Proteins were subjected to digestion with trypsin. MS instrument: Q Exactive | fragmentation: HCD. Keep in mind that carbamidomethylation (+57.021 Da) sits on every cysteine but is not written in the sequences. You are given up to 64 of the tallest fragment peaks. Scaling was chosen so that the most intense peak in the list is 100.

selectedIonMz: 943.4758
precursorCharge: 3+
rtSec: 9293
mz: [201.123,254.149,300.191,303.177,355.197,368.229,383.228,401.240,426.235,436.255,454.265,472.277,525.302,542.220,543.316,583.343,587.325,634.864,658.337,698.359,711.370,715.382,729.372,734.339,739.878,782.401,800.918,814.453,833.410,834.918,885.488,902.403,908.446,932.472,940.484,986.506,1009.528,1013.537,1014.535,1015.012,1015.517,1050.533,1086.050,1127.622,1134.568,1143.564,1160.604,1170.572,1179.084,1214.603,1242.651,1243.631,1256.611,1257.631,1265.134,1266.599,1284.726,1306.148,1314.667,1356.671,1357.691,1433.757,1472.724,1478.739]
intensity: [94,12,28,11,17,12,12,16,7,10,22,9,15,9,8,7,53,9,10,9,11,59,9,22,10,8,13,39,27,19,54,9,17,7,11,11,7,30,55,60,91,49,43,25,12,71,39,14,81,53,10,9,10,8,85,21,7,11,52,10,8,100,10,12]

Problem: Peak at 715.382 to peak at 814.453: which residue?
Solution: The distance between the peaks is 99.071, which fits the residue mass of valine (V), 99.068.

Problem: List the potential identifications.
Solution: TVVTAADAAGRFPSQNDLEAVQGNIQR [secure, 99%]

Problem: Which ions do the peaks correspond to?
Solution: y2 303.18 | y5 587.33 | y6 715.38 | y7 814.45 | y8 885.49 | y9 1014.54 | y10 1127.62 | y11 1242.65 | y15 2+ 834.92 | y16 2+ 908.45 | y17 2+ 986.51 | y18 2+ 1015.01 | y19 2+ 1050.53 | y20 2+ 1086.05 | y21 2+ 1143.56 | y22 2+ 1179.08 | y23 2+ 1214.60 | y24 2+ 1265.13 | y25 2+ 1314.67 | b2 201.12 | b3 300.19 | b4 401.24 | b5 472.28 | b6 543.32 | b7 658.34 | b8 729.37 | b11 1013.54 | b12 1160.60 | y6-NH3 698.36 | y21-H2O 2+ 1134.57 | y22-NH3 2+ 1170.57 | y24-NH3 2+ 1256.61 | y25-NH3 2+ 1306.15 | b4-H2O 383.23 | b5-H2O 454.27 | b6-H2O 525.30 | b8-H2O 711.37 | b9-H2O 782.40 | internal PSQND 542.22 | y18 2+ isotope 1015.52

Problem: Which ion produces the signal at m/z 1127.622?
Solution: m/z 1127.622 corresponds to y10, i.e. the last 10 residues (LEAVQGNIQR), charge 1+.

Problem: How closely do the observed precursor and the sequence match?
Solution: The calculated m/z comes out at 943.4810, for an error of -5.6 ppm.

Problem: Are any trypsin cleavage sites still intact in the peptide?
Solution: 1 missed: after R11.